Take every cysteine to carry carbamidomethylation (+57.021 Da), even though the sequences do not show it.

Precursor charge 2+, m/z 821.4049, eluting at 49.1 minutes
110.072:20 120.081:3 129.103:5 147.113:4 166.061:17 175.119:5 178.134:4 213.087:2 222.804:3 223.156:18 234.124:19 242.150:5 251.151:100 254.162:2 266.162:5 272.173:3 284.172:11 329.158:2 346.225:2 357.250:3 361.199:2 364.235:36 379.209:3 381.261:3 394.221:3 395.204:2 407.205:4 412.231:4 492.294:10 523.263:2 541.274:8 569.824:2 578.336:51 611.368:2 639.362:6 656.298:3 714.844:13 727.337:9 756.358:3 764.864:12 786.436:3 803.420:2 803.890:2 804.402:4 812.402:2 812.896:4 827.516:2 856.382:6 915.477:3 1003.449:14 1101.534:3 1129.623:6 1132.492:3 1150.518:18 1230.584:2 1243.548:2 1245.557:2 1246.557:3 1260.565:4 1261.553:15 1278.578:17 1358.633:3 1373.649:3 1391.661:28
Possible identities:
- LHIQFFEADEQHK [0.99]
Modified residues: none | Elemental formula: C75H108N20O22 | Error: +0.3 ppm | Bond coverage: 12 of 12 | Source protein: Protein phosphatase 1 regulatory subunit 21 (PPP1R21, Q6ZMI0) | Residues: 122-134 | Residues whose order the peaks leave open: none
What each peak is:
m/z 110.07: imm. H
m/z 120.08: imm. F
m/z 129.10: y1-H2O
m/z 147.11: y1
m/z 223.16: a2
m/z 242.15: IQ internal
m/z 251.15: b2
m/z 266.16: y2-H2O
m/z 284.17: y2
m/z 346.23: b3-H2O
m/z 364.24: b3
m/z 379.21: HIQ internal
m/z 394.22: y3-H2O
m/z 395.20: y3-NH3
m/z 412.23: y3
m/z 492.29: b4
m/z 523.26: y4-H2O
m/z 541.27: y4
m/z 611.37: a5
m/z 639.36: b5
m/z 656.30: y5
m/z 727.34: y6
m/z 764.86: y12^2
m/z 786.44: b6
m/z 812.40: parent-H2O^2
m/z 812.90: parent-NH3^2
m/z 856.38: y7
m/z 915.48: b7
m/z 1003.45: y8
m/z 1101.53: b9
m/z 1150.52: y9
m/z 1230.58: b10
m/z 1260.57: y10-H2O
m/z 1261.55: y10-NH3
m/z 1278.58: y10
m/z 1358.63: b11
m/z 1373.65: y11-H2O
m/z 1391.66: y11

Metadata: Material from Homo sapiens was analysed. Conditions of this sample: material: kidney tissue; method: LC-MS/MS, Q Exactive HF. Proteins were cut into peptides with trypsin. Frag. method: HCD.